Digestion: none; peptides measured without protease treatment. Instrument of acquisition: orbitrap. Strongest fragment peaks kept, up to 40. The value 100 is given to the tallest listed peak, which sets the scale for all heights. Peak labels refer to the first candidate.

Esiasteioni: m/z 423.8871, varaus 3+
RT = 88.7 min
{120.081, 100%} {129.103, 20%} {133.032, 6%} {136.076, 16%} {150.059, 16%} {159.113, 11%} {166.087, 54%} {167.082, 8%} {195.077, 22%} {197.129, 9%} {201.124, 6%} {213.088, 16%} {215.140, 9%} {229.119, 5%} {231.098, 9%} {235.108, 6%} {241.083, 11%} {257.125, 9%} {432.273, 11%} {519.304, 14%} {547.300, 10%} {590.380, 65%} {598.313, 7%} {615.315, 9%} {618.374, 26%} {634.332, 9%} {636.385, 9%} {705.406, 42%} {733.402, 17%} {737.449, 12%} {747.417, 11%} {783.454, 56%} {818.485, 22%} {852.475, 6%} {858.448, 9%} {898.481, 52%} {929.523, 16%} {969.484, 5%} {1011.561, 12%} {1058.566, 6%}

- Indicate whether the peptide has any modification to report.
  No modification to report.

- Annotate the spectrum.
  166.087 [y1]; 636.385 [y5]; 783.454 [y6]; 898.481 [y7]; 1011.561 [y8]; 618.374 [y5-H2O]; 241.083 [b2-H2O]; 231.098 [a2]; 201.124 [int. LD-CO]; 229.119 [int. LD]; 432.273 [int. FRK]; 519.304 [int. FRKS]; 547.300 [int. DFRK]; 120.081 [F immonium]

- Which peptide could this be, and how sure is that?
  EELDFRKSVF (99%)